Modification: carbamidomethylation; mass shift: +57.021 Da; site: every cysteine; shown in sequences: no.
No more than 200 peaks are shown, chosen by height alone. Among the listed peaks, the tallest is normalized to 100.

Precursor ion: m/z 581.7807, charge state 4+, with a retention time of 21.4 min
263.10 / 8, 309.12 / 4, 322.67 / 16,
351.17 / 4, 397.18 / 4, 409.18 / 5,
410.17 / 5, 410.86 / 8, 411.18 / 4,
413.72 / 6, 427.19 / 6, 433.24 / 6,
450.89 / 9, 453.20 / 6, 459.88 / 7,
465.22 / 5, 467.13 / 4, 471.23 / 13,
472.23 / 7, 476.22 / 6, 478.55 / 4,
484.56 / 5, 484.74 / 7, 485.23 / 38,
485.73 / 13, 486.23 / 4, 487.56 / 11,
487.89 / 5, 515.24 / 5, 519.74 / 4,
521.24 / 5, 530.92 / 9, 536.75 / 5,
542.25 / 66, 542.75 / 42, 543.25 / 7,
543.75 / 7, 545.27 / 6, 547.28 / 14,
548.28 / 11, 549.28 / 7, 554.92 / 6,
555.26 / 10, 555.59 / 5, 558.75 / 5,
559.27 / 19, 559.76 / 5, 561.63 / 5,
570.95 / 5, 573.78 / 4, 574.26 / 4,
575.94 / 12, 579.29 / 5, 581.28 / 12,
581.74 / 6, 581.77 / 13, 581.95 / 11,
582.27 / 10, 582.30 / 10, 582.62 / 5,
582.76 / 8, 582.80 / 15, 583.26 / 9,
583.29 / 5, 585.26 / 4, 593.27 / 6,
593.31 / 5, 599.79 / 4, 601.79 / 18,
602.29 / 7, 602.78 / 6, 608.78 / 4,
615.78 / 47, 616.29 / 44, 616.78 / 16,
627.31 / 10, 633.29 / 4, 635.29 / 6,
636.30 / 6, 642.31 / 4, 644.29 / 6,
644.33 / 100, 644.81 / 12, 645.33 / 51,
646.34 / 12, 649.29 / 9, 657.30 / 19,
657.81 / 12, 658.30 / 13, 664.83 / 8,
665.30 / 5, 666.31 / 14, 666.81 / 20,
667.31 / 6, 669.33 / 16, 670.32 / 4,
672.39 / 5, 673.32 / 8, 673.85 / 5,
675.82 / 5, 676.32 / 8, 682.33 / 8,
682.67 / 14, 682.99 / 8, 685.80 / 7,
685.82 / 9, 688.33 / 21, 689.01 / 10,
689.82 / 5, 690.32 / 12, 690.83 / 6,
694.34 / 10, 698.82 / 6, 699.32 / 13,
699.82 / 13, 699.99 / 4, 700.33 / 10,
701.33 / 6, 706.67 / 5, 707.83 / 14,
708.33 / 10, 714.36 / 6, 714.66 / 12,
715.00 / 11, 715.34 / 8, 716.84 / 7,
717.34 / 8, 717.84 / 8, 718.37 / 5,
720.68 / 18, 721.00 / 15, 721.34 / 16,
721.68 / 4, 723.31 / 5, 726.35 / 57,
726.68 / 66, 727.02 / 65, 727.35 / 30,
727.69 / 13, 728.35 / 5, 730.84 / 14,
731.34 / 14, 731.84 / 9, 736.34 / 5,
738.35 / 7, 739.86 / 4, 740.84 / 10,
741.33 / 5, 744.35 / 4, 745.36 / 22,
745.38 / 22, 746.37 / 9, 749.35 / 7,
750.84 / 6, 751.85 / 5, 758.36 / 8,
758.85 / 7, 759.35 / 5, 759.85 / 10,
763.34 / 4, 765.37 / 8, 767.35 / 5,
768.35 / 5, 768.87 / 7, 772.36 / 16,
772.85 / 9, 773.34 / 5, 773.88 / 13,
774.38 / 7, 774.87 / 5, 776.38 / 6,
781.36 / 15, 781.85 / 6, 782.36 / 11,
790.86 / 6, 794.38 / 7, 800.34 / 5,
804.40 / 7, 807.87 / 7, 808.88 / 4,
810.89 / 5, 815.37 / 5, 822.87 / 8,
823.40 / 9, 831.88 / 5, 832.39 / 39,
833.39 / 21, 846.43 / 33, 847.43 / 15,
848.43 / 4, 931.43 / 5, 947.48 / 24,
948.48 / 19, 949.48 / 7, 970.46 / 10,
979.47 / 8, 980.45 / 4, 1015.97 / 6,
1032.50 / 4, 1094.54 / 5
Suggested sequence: FN(deam)GGRPSVYHNFTTTPNNTAK
Chance of being right: 95%
Mods: deamidation on N2
Calculated mass: 2323.0982 Da
Matched intensity: 39%
Cleavages seen: 12 of 20
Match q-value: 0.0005
Observed mass: 2323.094 Da
Fragment annotation: 433.24 y4; 547.28 y5; 644.33 y6; 322.67 y6^2; 745.38 y7; 846.43 y8; 947.48 y9; 1094.54 y10; 673.32 y12^2; 804.40 y14^2; 726.35 y20^3; 263.10 b2; 717.34 b7; 979.47 b9; 558.75 b10^2; 615.78 b11^2; 410.86 b11^3; 459.88 b12^3; 593.27 b16^3; 627.31 y6-NH3; 515.24 b5-H2O; 699.32 b7-H2O; 730.84 b13-H2O^2; 731.34 b13-NH3^2; 781.36 b14-H2O^2; 831.88 b15-H2O^2; 832.39 b15-NH3^2; 427.19 TPNN internal; 616.29 b11^2 13C; 616.78 b11^2 13C2; 645.33 y6 13C; 646.34 y6 13C2; 700.33 b7-H2O 13C; 701.33 b7-H2O 13C2; 726.68 y20^3 13C; 727.02 y20^3 13C2; 727.35 y20^3 13C3; 731.84 b13-NH3^2 13C; 781.85 b14-H2O^2 13C; 782.36 b14-H2O^2 13C2; 847.43 y8 13C; 848.43 y8 13C2; 948.48 y9 13C; 949.48 y9 13C2

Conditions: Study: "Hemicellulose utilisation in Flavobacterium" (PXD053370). This one is from Flavobacterium sp. F52. Conditions of this sample: strain: DSM2064 (UW101); material: whole cells; medium: minimal A medium with glucose. Cleaved with trypsin. Instrument of acquisition: Orbitrap Fusion.